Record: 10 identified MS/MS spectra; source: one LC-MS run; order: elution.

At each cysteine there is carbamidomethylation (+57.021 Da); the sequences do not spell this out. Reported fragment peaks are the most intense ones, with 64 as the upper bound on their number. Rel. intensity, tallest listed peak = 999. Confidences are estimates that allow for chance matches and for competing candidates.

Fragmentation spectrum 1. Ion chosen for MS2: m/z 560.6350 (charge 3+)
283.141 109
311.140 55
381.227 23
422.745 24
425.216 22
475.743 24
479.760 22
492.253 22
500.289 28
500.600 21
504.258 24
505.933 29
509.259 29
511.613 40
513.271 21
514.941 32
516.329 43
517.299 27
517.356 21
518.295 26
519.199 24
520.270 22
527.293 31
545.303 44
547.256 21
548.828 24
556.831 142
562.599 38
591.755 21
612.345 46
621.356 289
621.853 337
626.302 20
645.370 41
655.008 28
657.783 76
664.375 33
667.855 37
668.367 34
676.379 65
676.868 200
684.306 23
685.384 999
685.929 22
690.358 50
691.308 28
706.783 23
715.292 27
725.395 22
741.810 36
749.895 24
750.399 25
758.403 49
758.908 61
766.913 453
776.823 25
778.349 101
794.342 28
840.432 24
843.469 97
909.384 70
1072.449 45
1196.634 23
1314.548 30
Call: FYQELRPTENVKR (prob. 0.99)
Fragment matches: a2 283.14 | b2 311.14 | y8^2 500.29 | b8-18^2 509.26 | y12^3 511.61 | y4 516.33 | internal-QELR 527.29 | y9^2 556.83 | y10-18^2 612.35 | y10^2 621.36 | y10^2 M+1 621.85 | y5 645.37 | y11-18^2 676.38 | y11-17^2 676.87 | y11^2 685.38 | y12-17^2 758.40 | y12-17^2 M+1 758.91 | y12^2 766.91 | y7 843.47

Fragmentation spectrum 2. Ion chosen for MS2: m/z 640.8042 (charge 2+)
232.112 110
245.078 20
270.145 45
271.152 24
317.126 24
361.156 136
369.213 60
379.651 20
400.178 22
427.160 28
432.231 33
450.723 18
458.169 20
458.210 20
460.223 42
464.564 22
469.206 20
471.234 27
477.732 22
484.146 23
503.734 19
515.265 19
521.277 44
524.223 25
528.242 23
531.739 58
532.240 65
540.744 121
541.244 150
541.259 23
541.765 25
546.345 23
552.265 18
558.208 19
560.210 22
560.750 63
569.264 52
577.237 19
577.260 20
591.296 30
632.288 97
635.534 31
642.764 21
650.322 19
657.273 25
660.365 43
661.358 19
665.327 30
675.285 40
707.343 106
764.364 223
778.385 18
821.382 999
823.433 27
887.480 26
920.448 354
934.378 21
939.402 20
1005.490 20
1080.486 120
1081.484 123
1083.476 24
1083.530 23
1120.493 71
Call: SLCVGGGEGSMVK (prob. 0.99)
Fragment matches: internal-CVG 317.13 | b3 361.16 | a4 432.23 | b4 460.22 | y5 521.28 | y11-18^2 531.74 | y11-18^2 M+1 532.24 | y11^2 540.74 | y11^2 M+1 541.24 | p-17^2 632.29 | y6 650.32 | y7 707.34 | y8 764.36 | y9 821.38 | y10 920.45 | y11 1080.49 | y11 M+1 1081.48

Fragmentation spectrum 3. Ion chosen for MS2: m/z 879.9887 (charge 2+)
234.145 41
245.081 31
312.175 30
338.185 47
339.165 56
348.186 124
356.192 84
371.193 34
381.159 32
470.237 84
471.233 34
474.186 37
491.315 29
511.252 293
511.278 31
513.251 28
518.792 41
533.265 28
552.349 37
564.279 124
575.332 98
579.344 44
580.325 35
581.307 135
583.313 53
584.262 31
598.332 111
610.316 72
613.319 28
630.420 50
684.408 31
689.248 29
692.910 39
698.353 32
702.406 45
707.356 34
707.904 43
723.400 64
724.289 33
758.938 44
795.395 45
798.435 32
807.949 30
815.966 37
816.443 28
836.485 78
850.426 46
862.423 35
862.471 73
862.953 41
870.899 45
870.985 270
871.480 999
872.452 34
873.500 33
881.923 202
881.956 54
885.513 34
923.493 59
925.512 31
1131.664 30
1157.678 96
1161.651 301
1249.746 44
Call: QNINKPVELLVYNSK (prob. 0.99)
Fragment matches: y2 234.15 | b3-18 338.19 | b3-17 339.17 | y3 348.19 | b3 356.19 | b4 470.24 | y4 511.25 | b9^2 518.79 | b10^2 575.33 | b5-18 580.33 | b5-17 581.31 | b5 598.33 | y5 610.32 | y12^2 702.41 | y6 723.40 | y13^2 758.94 | b14-17^2 798.44 | y14^2 815.97 | y7 836.49 | p-18^2 870.99 | p-17^2 871.48 | b8 923.49 | b10-18 1131.66 | y10 1161.65

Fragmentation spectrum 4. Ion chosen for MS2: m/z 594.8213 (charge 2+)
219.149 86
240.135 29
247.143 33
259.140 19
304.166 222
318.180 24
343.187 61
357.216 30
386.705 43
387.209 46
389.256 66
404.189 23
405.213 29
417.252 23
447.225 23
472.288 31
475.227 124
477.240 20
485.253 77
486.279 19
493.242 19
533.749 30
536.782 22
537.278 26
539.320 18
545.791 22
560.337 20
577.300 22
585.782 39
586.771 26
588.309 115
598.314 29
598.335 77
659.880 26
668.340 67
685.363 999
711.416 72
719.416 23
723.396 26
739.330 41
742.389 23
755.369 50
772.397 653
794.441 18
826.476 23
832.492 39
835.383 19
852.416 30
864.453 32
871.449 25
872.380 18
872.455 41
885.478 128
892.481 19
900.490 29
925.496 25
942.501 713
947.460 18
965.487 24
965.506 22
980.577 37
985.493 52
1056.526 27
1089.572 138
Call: VFGLSPLANDR (prob. 0.99)
Fragment matches: a2 219.15 | b2 247.14 | b3 304.17 | internal-FGL 318.18 | y6^2 343.19 | y7^2 386.71 | a4 389.26 | y3 404.19 | internal-FGLS 405.21 | b4 417.25 | y4 475.23 | y5 588.31 | y6-17 668.34 | y6 685.36 | y7-17 755.37 | y7 772.40 | y8 885.48 | y9 942.50 | y10 1089.57

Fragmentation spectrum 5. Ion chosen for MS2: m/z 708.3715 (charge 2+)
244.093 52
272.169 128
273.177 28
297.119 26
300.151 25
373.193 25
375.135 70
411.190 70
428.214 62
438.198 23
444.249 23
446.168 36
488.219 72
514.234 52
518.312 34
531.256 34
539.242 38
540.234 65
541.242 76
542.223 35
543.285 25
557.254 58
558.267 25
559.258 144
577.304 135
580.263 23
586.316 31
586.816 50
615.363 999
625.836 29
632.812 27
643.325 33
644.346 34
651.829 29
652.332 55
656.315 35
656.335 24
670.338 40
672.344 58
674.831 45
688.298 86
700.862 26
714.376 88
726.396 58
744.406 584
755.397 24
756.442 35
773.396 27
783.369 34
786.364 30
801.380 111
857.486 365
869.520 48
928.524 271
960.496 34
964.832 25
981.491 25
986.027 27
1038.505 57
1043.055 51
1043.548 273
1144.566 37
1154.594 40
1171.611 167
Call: LMQDALEPFVPR (prob. 0.99)
Fragment matches: internal-QD 244.09 | y2 272.17 | b3 373.19 | internal-MQD 375.14 | internal-QDAL 428.21 | internal-MQDA 446.17 | b4 488.22 | y4 518.31 | b5-18 541.24 | b5-17 542.22 | b5 559.26 | y10-18^2 577.30 | y10^2 586.32 | y5 615.36 | y11-17^2 643.33 | a6 644.35 | y11^2 651.83 | b6 672.34 | y6-18 726.40 | y6 744.41 | b7-18 783.37 | b7 801.38 | y7 857.49 | y8 928.52 | y9 1043.55 | b10 1144.57 | y10-17 1154.59 | y10 1171.61

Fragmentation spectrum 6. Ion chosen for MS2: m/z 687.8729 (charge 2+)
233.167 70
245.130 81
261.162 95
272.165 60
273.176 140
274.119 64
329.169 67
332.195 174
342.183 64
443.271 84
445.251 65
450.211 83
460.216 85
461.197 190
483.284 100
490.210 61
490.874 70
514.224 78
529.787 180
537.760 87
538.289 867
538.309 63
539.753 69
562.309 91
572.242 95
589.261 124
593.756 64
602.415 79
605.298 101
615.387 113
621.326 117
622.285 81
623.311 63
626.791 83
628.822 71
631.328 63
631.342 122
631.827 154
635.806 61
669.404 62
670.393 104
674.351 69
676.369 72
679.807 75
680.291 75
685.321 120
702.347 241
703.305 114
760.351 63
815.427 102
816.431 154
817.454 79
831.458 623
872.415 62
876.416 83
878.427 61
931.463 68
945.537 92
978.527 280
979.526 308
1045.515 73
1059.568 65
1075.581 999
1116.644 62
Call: LWPFSEQILNK (prob. 0.98)
Fragment matches: y9-17^2 529.79 | y9^2 538.29 | internal-PFSEQ 589.26 | y5 615.39 | b5 631.33 | internal-PFSEQI 702.35 | y7 831.46 | y8 978.53 | y8 M+1 979.53 | y9 1075.58

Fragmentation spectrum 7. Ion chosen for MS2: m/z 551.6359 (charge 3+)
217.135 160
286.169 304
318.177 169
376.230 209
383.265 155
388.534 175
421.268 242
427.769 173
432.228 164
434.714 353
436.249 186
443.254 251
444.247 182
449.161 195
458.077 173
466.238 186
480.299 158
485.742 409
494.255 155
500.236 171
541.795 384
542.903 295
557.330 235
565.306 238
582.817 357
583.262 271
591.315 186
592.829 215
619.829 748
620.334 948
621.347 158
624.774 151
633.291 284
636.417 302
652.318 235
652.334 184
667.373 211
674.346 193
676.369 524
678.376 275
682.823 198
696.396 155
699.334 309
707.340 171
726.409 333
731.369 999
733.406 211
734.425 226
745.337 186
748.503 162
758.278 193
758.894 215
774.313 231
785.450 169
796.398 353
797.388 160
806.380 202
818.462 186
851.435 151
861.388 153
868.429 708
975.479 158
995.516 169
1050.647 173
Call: STLLGVLTHGVLDDGR (prob. 0.90)
Fragment matches: internal-LLGV 383.27 | y8^2 434.71 | y11^2 591.32 | y12^2 619.83 | y12^2 M+1 620.33 | y13-18^2 667.37 | y6 674.35 | y13^2 676.37 | y7 731.37 | y8 868.43

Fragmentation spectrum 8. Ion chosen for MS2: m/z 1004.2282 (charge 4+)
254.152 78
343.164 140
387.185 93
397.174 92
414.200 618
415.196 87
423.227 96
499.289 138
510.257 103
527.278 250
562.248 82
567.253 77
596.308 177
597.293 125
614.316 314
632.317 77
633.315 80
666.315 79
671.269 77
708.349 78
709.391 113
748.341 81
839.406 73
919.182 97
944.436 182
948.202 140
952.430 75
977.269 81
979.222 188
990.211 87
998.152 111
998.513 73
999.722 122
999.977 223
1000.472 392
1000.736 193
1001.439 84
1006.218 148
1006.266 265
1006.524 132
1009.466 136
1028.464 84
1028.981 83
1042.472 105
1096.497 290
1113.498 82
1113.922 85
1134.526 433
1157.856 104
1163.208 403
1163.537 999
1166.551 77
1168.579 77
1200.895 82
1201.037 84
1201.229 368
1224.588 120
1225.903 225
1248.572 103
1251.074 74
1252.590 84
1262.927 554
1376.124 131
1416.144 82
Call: NLDALSIYTGHTMVVEDVAWHCTHPTIFGSVGDDQK (prob. 0.90)
Fragment matches: b3 343.16 | internal-DALS 387.19 | b4-17 397.17 | b4 414.20 | a5 499.29 | b5-17 510.26 | b5 527.28 | y5 562.25 | b6-18 596.31 | b6-17 597.29 | b6 614.32 | y12^2 632.32 | b7-18 709.39 | y7 748.34 | y9 952.43 | p-18^4 999.72 | p-17^4 999.98 | y18^2 1028.46 | y29^3 1096.50 | y31^3 1163.21 | y31^3 M+1 1163.54 | y11 1166.55 | b11-17 1168.58 | y32^3 1200.90 | y33^3 1224.59 | b22-17^2 1248.57 | y34^3 1262.93 | b24^2 1376.12 | b25-17^2 1416.14

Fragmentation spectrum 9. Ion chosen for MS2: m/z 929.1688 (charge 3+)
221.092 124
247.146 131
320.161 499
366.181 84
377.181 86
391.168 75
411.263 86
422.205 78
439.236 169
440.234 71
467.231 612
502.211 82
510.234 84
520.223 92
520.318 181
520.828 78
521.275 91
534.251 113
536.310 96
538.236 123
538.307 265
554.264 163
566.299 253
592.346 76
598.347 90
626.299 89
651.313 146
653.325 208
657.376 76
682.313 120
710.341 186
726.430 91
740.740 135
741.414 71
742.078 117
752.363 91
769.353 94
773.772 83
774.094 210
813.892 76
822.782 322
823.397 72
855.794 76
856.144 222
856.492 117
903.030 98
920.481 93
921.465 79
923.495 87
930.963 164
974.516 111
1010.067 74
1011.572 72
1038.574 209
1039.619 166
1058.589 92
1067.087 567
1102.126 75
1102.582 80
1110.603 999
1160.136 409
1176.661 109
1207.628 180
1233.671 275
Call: GYVFVSGGTDTHLALLDLRPLGLDGAK (prob. 0.90)
Fragment matches: b2 221.09 | internal-VF 247.15 | b3 320.16 | a4 439.24 | b4 467.23 | y10^2 520.32 | b5 566.30 | b6 653.33 | y14^2 726.43 | y24^3 822.78 | b18-18^2 921.47 | p-17^3 923.50 | y19^2 1010.07 | y20^2 1038.57 | y10 1039.62 | y21^2 1067.09 | y22^2 1110.60 | y23^2 1160.14 | y24^2 1233.67

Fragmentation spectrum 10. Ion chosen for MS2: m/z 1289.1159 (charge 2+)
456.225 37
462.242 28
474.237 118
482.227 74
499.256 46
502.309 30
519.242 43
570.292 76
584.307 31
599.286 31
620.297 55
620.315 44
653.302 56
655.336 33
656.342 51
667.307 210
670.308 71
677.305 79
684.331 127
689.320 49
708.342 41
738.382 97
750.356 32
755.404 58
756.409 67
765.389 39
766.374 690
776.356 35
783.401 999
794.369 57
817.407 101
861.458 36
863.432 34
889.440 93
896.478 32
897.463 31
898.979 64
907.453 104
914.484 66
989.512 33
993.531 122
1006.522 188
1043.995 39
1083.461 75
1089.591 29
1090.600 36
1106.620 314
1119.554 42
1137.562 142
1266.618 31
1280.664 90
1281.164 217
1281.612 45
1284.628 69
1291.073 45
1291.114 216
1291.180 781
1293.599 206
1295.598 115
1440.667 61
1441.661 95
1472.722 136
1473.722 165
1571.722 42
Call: SAFSVQSSLVMFPINEYGSEEQK (prob. 0.90)
Fragment matches: b5-18 474.24 | y6 677.31 | b7-18 689.32 | a8 766.37 | b8-18 776.36 | b8 794.37 | b9-18 889.44 | b9 907.45 | b10 1006.52 | y9 1083.46 | b11-18 1119.55 | b11 1137.56 | b12-18 1266.62 | b12 1284.63 | y11 1293.60 | y12 1440.67 | y12 M+1 1441.66

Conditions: Sample source (organism): Adineta vaga. Sample details: material: whole animal soluble protein extract. For digestion, trypsin was used. These spectra were measured on timsTOF Pro.